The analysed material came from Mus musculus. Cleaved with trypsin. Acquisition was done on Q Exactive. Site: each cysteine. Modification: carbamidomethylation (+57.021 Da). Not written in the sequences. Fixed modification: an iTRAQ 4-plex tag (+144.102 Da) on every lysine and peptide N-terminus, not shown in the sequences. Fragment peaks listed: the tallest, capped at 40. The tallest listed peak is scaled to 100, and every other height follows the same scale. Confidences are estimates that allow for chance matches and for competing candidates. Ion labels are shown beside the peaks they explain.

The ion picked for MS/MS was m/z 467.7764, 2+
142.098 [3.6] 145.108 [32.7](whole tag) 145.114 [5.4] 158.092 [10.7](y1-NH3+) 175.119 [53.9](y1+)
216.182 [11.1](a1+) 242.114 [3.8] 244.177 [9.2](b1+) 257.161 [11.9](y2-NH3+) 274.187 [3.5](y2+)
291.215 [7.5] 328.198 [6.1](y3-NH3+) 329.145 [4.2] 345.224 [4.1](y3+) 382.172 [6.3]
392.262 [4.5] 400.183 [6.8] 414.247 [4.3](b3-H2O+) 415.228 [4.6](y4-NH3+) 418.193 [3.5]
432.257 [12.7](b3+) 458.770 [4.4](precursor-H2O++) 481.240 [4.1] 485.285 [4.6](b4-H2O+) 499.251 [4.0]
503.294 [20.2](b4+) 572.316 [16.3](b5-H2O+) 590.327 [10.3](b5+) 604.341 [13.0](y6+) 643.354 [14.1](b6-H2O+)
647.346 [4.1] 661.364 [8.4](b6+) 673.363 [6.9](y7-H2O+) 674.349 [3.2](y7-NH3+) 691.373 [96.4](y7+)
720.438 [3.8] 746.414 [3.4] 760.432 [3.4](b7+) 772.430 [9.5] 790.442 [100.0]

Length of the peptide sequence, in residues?
A total of 8 residues.

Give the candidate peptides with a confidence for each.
{"VSTASAVR": "99%"}

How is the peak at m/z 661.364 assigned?
m/z 661.364, ion b6+, the first 6 residues (VSTASA), charge 1+.

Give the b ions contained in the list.
b1, b3, b4, b5, b6 and b7.

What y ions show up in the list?
y1, y2, y3, y6 and y7.

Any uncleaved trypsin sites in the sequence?
No.